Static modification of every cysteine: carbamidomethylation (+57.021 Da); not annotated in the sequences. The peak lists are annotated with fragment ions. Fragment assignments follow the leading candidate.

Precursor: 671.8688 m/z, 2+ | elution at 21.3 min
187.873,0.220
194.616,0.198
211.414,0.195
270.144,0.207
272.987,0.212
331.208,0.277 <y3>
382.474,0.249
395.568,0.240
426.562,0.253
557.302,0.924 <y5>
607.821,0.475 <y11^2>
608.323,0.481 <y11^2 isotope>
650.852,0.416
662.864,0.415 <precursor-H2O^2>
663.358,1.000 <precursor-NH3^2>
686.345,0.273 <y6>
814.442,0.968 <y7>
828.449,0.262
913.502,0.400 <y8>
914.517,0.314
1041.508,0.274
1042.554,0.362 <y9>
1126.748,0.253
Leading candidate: KTAEVKEPEGVR (confidence 99%)
Formula: C57H99N17O20
Intensity explained: 63%
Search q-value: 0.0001
From protein: Fatty acid oxygenase-like protein (CTHT_0019380, G0S322)
Position in protein: 695-706
Precursor neutral mass: 1341.723 Da
Stretches of unproven order: T2-A3, P8-E9, G10-R12

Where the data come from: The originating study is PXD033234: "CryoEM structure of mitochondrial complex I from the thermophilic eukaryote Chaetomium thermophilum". Taxon: Thermochaetoides thermophila. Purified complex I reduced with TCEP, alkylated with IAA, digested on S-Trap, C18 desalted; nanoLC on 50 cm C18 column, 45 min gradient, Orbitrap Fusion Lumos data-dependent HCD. The protease used was trypsin. Spectra were recorded on Orbitrap Fusion Lumos using HCD fragmentation.